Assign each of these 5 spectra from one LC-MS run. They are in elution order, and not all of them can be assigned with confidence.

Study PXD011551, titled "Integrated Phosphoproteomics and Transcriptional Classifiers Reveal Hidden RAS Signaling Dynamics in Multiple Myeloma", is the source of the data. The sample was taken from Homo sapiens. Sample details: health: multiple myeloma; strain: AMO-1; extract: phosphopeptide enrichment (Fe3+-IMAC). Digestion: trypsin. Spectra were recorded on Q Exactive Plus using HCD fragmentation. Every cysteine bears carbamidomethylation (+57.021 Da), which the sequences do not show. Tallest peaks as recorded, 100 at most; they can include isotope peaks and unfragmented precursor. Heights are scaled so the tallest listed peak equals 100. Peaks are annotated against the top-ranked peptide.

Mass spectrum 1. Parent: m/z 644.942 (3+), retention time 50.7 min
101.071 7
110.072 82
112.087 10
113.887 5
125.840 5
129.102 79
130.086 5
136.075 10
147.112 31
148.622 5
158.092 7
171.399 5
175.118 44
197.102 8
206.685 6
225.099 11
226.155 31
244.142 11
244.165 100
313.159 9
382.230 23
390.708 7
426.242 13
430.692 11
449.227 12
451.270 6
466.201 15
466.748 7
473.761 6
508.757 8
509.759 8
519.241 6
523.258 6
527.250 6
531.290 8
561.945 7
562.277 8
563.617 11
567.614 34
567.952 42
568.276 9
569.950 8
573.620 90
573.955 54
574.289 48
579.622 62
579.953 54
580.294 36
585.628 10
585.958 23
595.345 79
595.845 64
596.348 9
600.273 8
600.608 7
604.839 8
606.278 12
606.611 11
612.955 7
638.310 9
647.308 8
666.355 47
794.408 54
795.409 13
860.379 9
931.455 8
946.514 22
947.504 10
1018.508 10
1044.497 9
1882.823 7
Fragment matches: y1 at 175.118 | y3 at 451.270 | y5 at 666.355 | y6 at 794.408 | y8 at 1018.508 | b2 at 244.142 | y1-NH3 at 158.092 | b3-H3PO4 at 313.159 | b4-H3PO4 at 426.242 | immonium Q at 101.071 | immonium H at 110.072 | immonium R-NH3 at 112.087 | immonium Y at 136.075 | y6 isotope at 795.409
Assignment: RSS[+79.9663]LSS[+79.9663]HSHQSQIYR
Conf.: speculative
Lower-ranked matches: RSS[+79.9663]LS[+79.9663]SHSHQSQIYR (speculative); RSSLSS[+79.9663]HS[+79.9663]HQSQIYR (speculative); RSSLS[+79.9663]S[+79.9663]HSHQSQIYR (speculative)
These differ only in where the modification sits.

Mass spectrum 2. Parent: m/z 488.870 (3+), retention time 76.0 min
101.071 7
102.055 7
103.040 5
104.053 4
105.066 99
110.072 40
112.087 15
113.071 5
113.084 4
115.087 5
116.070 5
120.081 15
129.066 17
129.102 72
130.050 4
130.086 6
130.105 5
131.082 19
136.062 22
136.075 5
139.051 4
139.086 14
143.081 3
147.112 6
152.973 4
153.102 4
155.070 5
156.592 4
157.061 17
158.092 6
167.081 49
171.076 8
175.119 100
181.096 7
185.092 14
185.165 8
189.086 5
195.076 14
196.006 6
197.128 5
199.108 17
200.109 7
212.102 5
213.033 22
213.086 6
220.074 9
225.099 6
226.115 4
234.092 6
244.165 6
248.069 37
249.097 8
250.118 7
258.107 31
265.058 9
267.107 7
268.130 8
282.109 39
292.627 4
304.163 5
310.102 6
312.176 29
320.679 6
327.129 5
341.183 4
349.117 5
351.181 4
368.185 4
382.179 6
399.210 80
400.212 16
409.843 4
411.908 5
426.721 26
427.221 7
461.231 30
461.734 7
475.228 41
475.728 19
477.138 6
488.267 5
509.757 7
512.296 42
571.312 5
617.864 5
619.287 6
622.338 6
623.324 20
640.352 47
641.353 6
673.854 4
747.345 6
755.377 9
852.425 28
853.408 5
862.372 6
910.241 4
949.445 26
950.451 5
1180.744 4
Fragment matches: y1 at 175.119 | y2 at 312.176 | y2²⁺ at 156.592 | y3 at 399.210 | y4 at 512.296 | y5 at 640.352 | y5²⁺ at 320.679 | y6 at 755.377 | y7 at 852.425 | y7²⁺ at 426.721 | b2 at 248.069 | b3 at 349.117 | y1-NH3 at 158.092 | y3-NH3 at 382.179 | y5-H2O at 622.338 | y5-NH3 at 623.324 | y8-H3PO4²⁺ at 461.231 | y9-H3PO4²⁺ at 509.757 | a2 at 220.074 | internal-PS[+79.9663]PD at 477.138 | immonium Q at 101.071 | immonium H at 110.072 | immonium R-NH3 at 112.087 | y3 isotope at 400.212 | y7²⁺ isotope at 427.221 | y8-H3PO4²⁺ isotope at 461.734 | y5 isotope at 641.353
Assignment: SCTPS[+79.9663]PDQISHR
Conf.: firm
Chemical formula: C55H90N19O24PS

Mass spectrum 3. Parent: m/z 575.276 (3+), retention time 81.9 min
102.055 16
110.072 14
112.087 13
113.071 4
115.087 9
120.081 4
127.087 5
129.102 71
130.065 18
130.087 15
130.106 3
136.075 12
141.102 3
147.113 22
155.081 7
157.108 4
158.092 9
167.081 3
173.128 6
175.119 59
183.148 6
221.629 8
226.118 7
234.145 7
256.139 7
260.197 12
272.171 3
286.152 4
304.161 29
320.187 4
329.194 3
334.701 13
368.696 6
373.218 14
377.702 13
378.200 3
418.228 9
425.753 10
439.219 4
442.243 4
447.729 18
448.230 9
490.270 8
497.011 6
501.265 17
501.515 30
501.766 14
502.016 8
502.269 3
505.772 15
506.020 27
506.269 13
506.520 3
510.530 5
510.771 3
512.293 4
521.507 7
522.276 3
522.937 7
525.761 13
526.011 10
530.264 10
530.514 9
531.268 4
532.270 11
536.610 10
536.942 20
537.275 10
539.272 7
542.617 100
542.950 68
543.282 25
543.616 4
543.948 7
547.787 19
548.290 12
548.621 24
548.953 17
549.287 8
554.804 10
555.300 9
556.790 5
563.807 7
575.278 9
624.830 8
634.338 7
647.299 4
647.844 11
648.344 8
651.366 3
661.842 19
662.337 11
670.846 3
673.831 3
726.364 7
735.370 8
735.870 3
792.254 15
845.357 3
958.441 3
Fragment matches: y1 at 175.119 | y2 at 304.161 | y4 at 532.270 | y5 at 647.299 | b4 at 512.293 | b5²⁺ at 334.701 | y1-H2O at 157.108 | y1-NH3 at 158.092 | y2-H2O at 286.152 | y7-H3PO4 at 845.357 | y8-H3PO4 at 958.441 | y12-H3PO4²⁺ at 735.370 | b2-NH3²⁺ at 127.087 | b5-NH3 at 651.366 | b7-H3PO4²⁺ at 425.753 | b8-H3PO4²⁺ at 490.270 | b8-H2O²⁺ at 530.264 | b9-H3PO4²⁺ at 547.787 | b11-H3PO4²⁺ at 661.842 | b12-H3PO4²⁺ at 726.364 | precursor-H3PO4³⁺ at 542.617 | precursor³⁺ at 575.278 | immonium E at 102.055 | immonium R-NH3 at 112.087 | precursor-H3PO4³⁺ isotope at 542.950 | precursor-H3PO4³⁺ 2nd isotope at 543.282 | precursor-H3PO4³⁺ 3rd isotope at 543.616 | b9-H3PO4²⁺ isotope at 548.290 | y12-H3PO4²⁺ isotope at 735.870
Assignment: RLQNRIS[+79.9663]EDVEER
Conf.: firm
Chemical formula: C66H115N24O28P

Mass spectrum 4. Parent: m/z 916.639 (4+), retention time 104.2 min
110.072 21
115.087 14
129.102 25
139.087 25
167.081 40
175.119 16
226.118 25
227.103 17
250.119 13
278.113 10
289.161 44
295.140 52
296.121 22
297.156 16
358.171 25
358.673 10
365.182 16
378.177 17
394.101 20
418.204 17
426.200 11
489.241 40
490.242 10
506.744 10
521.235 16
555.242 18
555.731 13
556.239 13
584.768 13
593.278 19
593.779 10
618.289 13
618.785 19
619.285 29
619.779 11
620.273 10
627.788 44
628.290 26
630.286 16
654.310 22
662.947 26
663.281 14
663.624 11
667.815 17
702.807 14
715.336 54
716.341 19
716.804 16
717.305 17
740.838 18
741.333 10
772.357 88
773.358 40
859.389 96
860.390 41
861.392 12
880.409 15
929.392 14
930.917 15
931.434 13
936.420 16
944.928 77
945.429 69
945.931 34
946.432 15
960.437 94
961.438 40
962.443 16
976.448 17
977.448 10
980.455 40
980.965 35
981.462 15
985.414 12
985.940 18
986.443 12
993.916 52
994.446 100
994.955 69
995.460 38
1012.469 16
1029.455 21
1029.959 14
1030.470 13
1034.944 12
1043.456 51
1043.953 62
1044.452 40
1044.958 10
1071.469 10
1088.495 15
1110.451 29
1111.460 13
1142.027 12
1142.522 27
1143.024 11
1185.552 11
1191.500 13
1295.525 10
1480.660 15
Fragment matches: y1 at 175.119 | y2 at 289.161 | y3 at 418.204 | y4 at 489.241 | y5 at 618.289 | y6 at 715.336 | y6²⁺ at 358.171 | y7 at 772.357 | y8 at 859.389 | y9 at 960.437 | y10 at 1088.495 | y11 at 1185.552 | y11²⁺ at 593.278 | b9 at 1110.451 | b9²⁺ at 555.731 | b11 at 1295.525 | b12²⁺ at 716.804 | b16²⁺ at 929.392 | b17²⁺ at 993.916 | b17³⁺ at 662.947 | b18²⁺ at 1043.456 | y10-NH3 at 1071.469 | y11-NH3²⁺ at 584.768 | y12-H3PO4²⁺ at 627.788 | y14-H3PO4 at 1480.660 | y14-H3PO4²⁺ at 740.838 | b9-H3PO4²⁺ at 506.744 | b12-H3PO4²⁺ at 667.815 | b16-H3PO4²⁺ at 880.409 | b17-H3PO4²⁺ at 944.928 | b18-NH3²⁺ at 1034.944 | internal-PQ at 226.118 | internal-PE at 227.103 | internal-PAQ at 297.156 | internal-PES[+79.9663] at 394.101 | internal-PAQE at 426.200 | internal-PAQEE at 555.242 | internal-PAQEEV at 654.310 | immonium H at 110.072 | y6²⁺ isotope at 358.673 | y4 isotope at 490.242 | y11²⁺ isotope at 593.779 | y12-H3PO4²⁺ isotope at 628.290 | b17³⁺ isotope at 663.281 | y6 isotope at 716.341 | b12²⁺ isotope at 717.305 | y14-H3PO4²⁺ isotope at 741.333 | y7 isotope at 773.358 | y8 isotope at 860.390 | y8 2nd isotope at 861.392 | b17-H3PO4²⁺ isotope at 945.429 | b17-H3PO4²⁺ 2nd isotope at 945.931 | b17-H3PO4²⁺ 3rd isotope at 946.432 | y9 isotope at 961.438 | y9 2nd isotope at 962.443 | b18²⁺ isotope at 1043.953 | b18²⁺ 2nd isotope at 1044.452 | b18²⁺ 3rd isotope at 1044.958 | b9 isotope at 1111.460
Assignment: ARRSS[+79.9663]EEVDGQHPAQEEVPES[+79.9663]PQTSGPEAENR
Conf.: tentative
Lower-ranked matches: ARRS[+79.9663]SEEVDGQHPAQEEVPES[+79.9663]PQTSGPEAENR (tentative)
These differ only in where the modification sits.

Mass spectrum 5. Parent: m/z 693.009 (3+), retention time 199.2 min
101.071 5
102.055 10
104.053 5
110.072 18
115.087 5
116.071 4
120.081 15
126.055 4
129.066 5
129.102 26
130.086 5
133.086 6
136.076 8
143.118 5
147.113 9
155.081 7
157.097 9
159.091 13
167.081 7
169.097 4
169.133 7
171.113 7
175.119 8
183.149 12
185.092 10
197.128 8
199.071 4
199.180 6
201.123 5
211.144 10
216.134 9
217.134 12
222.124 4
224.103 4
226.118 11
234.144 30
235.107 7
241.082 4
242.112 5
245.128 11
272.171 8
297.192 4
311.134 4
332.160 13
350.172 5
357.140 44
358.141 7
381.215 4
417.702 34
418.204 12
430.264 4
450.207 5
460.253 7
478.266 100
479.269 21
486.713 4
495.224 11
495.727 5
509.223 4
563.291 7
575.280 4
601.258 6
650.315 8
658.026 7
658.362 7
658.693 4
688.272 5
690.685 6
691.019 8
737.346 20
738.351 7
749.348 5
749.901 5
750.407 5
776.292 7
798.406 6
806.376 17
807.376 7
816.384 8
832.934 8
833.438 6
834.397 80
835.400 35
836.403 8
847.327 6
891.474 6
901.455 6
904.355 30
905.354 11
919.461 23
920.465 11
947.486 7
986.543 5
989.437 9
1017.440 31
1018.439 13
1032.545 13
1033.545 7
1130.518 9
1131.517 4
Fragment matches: y1 at 147.113 | y2 at 234.144 | y3 at 381.215 | y4 at 478.266 | y6 at 650.315 | y7 at 737.346 | y8 at 834.397 | y8²⁺ at 417.702 | y9 at 947.486 | b7 at 776.292 | b8 at 847.327 | b9 at 904.355 | b10 at 1017.440 | b10²⁺ at 509.223 | b11 at 1130.518 | y1-H2O at 129.102 | y1-NH3 at 130.086 | y4-H2O at 460.253 | y5-H2O at 575.280 | y8-H2O at 816.384 | b3-H2O at 226.118 | b5-H3PO4 at 450.207 | b6-H3PO4 at 563.291 | b9-H3PO4 at 806.376 | b10-H3PO4 at 919.461 | b11-H3PO4 at 1032.545 | a3 at 216.134 | a10 at 989.437 | internal-AG-CO at 101.071 | internal-AG at 129.066 | internal-GL-CO at 143.118 | internal-PS-CO at 157.097 | internal-PS-H2O at 167.081 | internal-GL at 171.113 | internal-LP-CO at 183.149 | internal-PS at 185.092 | internal-LP at 211.144 | internal-PF-CO at 217.134 | internal-PSG-H2O at 224.103 | internal-FS at 235.107 | internal-PSG at 242.112 | internal-PF at 245.128 | internal-PFS at 332.160 | internal-PSGD at 357.140 | internal-PSGDPF at 601.258 | immonium H at 110.072 | immonium F at 120.081 | internal-PSGD isotope at 358.141 | y8²⁺ isotope at 418.204 | y4 isotope at 479.269 | y7 isotope at 738.351 | b9-H3PO4 isotope at 807.376 | y8 isotope at 835.400 | y8 2nd isotope at 836.403 | b9 isotope at 905.354 | b10-H3PO4 isotope at 920.465 | b10 isotope at 1018.439 | b11-H3PO4 isotope at 1033.545 | b11 isotope at 1131.517
Assignment: GSVHS[+79.9663]LDAGLLLPSGDPFSK
Conf.: fair
Lower-ranked matches: GS[+79.9663]VHSLDAGLLLPSGDPFSK (speculative)
These differ only in where the modification sits.